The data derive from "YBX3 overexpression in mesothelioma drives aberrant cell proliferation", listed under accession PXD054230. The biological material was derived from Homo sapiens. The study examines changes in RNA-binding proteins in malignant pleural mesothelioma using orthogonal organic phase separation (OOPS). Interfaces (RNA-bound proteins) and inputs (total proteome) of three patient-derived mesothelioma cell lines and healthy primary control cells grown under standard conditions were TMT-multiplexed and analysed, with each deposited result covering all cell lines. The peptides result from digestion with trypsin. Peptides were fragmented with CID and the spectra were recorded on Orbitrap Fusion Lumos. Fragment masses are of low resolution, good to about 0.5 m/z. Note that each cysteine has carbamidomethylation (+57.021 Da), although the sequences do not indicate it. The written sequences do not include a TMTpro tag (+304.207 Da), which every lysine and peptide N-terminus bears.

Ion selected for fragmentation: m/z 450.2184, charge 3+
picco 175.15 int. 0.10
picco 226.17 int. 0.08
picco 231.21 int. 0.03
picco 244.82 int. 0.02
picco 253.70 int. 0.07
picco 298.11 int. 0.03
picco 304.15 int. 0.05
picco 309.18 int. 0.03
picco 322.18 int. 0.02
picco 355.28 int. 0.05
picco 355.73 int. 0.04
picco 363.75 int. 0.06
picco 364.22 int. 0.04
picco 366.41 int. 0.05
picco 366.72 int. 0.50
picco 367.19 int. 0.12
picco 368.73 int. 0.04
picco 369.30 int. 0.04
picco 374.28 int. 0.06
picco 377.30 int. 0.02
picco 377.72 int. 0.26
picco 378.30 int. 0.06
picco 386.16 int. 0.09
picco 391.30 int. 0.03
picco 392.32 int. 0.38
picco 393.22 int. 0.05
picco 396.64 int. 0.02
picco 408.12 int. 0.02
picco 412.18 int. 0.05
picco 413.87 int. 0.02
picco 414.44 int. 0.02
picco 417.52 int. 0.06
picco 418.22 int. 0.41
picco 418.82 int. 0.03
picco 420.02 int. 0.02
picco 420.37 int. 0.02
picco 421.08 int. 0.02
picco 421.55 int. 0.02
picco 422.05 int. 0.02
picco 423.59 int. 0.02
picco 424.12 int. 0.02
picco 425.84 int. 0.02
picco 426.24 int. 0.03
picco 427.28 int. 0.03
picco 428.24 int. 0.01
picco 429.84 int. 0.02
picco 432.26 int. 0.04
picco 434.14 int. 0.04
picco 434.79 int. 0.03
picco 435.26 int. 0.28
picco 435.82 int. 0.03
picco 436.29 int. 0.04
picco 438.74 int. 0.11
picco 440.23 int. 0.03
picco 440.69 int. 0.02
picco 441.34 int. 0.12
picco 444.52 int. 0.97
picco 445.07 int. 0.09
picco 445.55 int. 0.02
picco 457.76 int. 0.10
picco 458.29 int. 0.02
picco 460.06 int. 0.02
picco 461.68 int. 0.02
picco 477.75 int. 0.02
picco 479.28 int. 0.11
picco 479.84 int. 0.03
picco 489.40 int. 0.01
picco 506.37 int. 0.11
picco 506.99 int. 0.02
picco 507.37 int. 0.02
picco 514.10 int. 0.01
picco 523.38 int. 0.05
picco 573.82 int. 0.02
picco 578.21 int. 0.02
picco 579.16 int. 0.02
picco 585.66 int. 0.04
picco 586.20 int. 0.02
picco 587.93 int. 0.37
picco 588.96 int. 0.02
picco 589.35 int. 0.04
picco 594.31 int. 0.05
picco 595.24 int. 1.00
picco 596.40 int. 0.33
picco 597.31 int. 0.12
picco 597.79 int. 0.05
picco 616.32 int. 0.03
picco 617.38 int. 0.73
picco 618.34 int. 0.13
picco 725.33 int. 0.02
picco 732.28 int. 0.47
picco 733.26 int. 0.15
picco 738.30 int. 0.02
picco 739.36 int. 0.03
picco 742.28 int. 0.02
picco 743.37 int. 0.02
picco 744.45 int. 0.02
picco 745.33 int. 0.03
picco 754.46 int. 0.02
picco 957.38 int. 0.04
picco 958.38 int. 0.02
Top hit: SPQHCMER (99%)
Modifications: only the fixed ones
Monoisotopic mass: 1347.6348 Da
Share of listed intensity explained: 70%
Backbone bonds with an ion: 6 of 7
Protein: Melanotransferrin (MELTF, P08582)
Position in protein: 402-409
Order not fixed by the main ion series: P2-Q3
Peaks accounted for:
  175.15 y_1
  298.11 y_4^2+
  304.15 y_2
  366.72 y_5^2+
  377.72 b_4^2+
  392.32 b_1
  393.22 b_1 isotope
  418.22 y_3-NH3
  435.26 y_3
  444.52 p-H2O^3+
  457.76 b_5^2+
  479.28 y_7^2+
  523.38 b_6^2+
  587.93 b_7^2+
  589.35 a_3
  595.24 y_4
  596.40 y_4 isotope
  617.38 b_3
  618.34 b_3 isotope
  732.28 y_5
  733.26 y_5 isotope
  754.46 b_4
  957.38 y_7
  958.38 y_7 isotope